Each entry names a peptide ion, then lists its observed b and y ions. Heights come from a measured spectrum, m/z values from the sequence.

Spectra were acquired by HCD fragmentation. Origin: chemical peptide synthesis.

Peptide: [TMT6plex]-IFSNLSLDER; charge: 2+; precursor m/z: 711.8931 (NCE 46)
{175.119, 79%} (y1)
{304.162, 100%} (y2)
{343.254, 41%} (b1)
{419.188, 4%} (y3)
{490.323, 22%} (b2)
{577.355, 17%} (b3)
{619.305, 4%} (y5)
{691.398, 39%} (b4)
{732.389, 3%} (y6)
{804.482, 7%} (b5)
{846.432, 2%} (y7)
{891.514, 4%} (b6)
{933.464, 3%} (y8)
{1080.532, 4%} (y9)

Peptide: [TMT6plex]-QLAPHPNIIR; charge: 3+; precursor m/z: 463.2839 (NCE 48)
{175.119, 31%} (y1)
{288.203, 6%} (y2)
{358.229, 100%} (b1)
{388.734, 1%} (b5++)
{401.287, 6%} (y3)
{459.269, 1%} (y8++)
{471.313, 83%} (b2)
{515.330, 14%} (y4)
{542.350, 51%} (b3)
{612.383, 23%} (y5)
{639.403, 1%} (b4)
{749.442, 1%} (y6)
{776.462, 1%} (b5)
{846.494, 2%} (y7)

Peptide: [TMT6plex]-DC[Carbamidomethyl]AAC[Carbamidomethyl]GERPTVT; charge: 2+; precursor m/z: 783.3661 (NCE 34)
{219.134, 4%} (y2)
{345.197, 100%} (b1)
{417.234, 14%} (y4)
{505.228, 16%} (b2)
{573.336, 12%} (y5)
{575.253, 65%} (b8++)
{576.265, 18%} (b3)
{647.302, 32%} (b4)
{674.303, 16%} (b10++)
{723.837, 26%} (b11++)
{759.400, 5%} (y7)
{807.333, 17%} (b5)
{864.354, 11%} (b6)
{919.430, 12%} (y8)
{990.467, 8%} (y9)
{993.397, 19%} (b7)
{1061.504, 7%} (y10)
{1221.535, 56%} (y11)

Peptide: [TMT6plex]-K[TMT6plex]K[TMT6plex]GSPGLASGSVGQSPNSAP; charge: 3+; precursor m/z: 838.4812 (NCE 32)
{116.071, 16%} (y1)
{187.108, 5%} (y2)
{388.183, 3%} (y4)
{485.235, 7%} (y5)
{544.873, 5%} (b4++)
{587.428, 4%} (b1)
{621.911, 3%} (b6++)
{678.453, 10%} (b7++)
{713.971, 13%} (b8++)
{757.487, 9%} (b9++)
{785.998, 9%} (b10++)
{829.514, 38%} (b11++)
{879.048, 43%} (b12++)
{907.559, 30%} (b13++)
{971.588, 70%} (b14++)
{1015.104, 100%} (b15++)
{1120.652, 5%} (b17++)
{1164.168, 3%} (b18++)
{1199.687, 4%} (b19++)

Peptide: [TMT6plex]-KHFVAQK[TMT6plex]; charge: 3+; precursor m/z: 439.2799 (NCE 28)
{248.166, 46%} (b2++)
{288.189, 2%} (y3++)
{321.700, 100%} (b3++)
{371.234, 32%} (b4++)
{376.276, 16%} (y1)
{406.753, 12%} (b5++)
{470.782, 5%} (b6++)
{479.787, 3%} (y6++)
{495.324, 28%} (b2)
{504.334, 20%} (y2)
{575.371, 56%} (y3)
{642.393, 2%} (b3)
{674.440, 23%} (y4)
{821.508, 8%} (y5)

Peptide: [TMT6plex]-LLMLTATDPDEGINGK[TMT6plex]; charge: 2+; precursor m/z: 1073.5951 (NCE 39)
{343.254, 98%} (b1)
{376.276, 30%} (y1)
{433.297, 40%} (y2)
{456.338, 100%} (b2)
{547.340, 44%} (y3)
{587.379, 92%} (b3)
{660.424, 8%} (y4)
{700.463, 43%} (b4)
{717.446, 24%} (y5)
{801.511, 32%} (b5)
{846.488, 32%} (y6)
{872.548, 15%} (b6)
{961.515, 5%} (y7)
{973.595, 6%} (b7)
{1058.568, 85%} (y8)
{1088.622, 36%} (b8)
{1173.595, 7%} (y9)
{1274.643, 7%} (y10)
{1300.702, 3%} (b10)
{1345.680, 5%} (y11)
{1429.745, 2%} (b11)
{1446.727, 6%} (y12)

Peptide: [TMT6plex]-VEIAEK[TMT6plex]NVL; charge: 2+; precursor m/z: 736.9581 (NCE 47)
{231.170, 13%} (y2)
{329.239, 43%} (b1)
{458.281, 100%} (b2)
{564.855, 4%} (b6++)
{571.365, 38%} (b3)
{621.877, 5%} (b7++)
{642.402, 29%} (b4)
{671.411, 2%} (b8++)
{702.471, 10%} (y4)
{771.445, 21%} (b5)
{831.514, 4%} (y5)
{902.551, 5%} (y6)

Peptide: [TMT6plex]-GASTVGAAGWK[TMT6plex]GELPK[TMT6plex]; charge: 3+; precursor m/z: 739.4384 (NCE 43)
{287.192, 37%} (b1)
{358.229, 28%} (b2)
{376.276, 33%} (y1)
{445.261, 39%} (b3)
{473.328, 100%} (y2)
{546.308, 55%} (b4)
{586.413, 11%} (y3)
{645.377, 23%} (b5)
{702.398, 50%} (b6)
{751.430, 5%} (b12++)
{772.477, 13%} (y5)
{773.435, 40%} (b7)
{815.951, 5%} (b13++)
{844.473, 21%} (b8)
{901.494, 29%} (b9)
{1087.573, 6%} (b10)

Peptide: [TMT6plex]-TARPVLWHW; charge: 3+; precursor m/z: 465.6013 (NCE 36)
{205.097, 33%} (y1)
{279.682, 42%} (b3++)
{328.208, 3%} (b4++)
{331.218, 19%} (b1)
{342.156, 46%} (y2)
{377.742, 45%} (b5++)
{402.255, 27%} (b2)
{419.224, 2%} (y6++)
{434.284, 100%} (b6++)
{527.324, 87%} (b7++)
{528.235, 4%} (y3)
{558.356, 15%} (b3)
{595.853, 25%} (b8++)
{641.319, 3%} (y4)
{655.409, 3%} (b4)
{754.477, 13%} (b5)
{837.441, 2%} (y6)
{867.561, 61%} (b6)
{1053.641, 36%} (b7)

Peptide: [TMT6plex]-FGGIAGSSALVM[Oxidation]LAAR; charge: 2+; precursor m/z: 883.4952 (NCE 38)
{175.119, 100%} (y1)
{246.156, 17%} (y2)
{317.193, 17%} (y3)
{377.239, 100%} (b1)
{430.277, 33%} (y4)
{434.260, 42%} (b2)
{491.282, 100%} (b3)
{604.366, 83%} (b4)
{675.403, 58%} (b5)
{732.424, 25%} (b6)
{819.456, 25%} (b7)
{906.488, 25%} (b8)
{977.525, 67%} (b9)
{1090.609, 58%} (b10)
{1091.588, 17%} (y11)
{1189.678, 25%} (b11)

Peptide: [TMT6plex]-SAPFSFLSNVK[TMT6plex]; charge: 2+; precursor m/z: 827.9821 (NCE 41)
{317.202, 100%} (b1)
{376.276, 66%} (y1)
{388.239, 80%} (b2)
{475.344, 26%} (y2)
{485.292, 6%} (b3)
{589.387, 20%} (y3)
{632.361, 19%} (b4)
{676.419, 38%} (y4)
{719.393, 27%} (b5)
{789.503, 16%} (y5)
{866.461, 21%} (b6)
{936.572, 7%} (y6)
{979.545, 9%} (b7)
{1023.604, 9%} (y7)
{1066.577, 5%} (b8)
{1170.672, 3%} (y8)
{1180.620, 8%} (b9)
{1267.725, 10%} (y9)
{1279.688, 2%} (b10)
{1338.762, 2%} (y10)

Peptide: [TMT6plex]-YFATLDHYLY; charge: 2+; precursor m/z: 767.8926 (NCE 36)
{295.165, 1%} (y2)
{393.234, 7%} (b1)
{539.282, 28%} (b7++)
{540.302, 9%} (b2)
{611.339, 11%} (b3)
{620.814, 3%} (b8++)
{712.387, 18%} (b4)
{825.471, 8%} (b5)
{940.498, 100%} (b6)
{1077.557, 3%} (b7)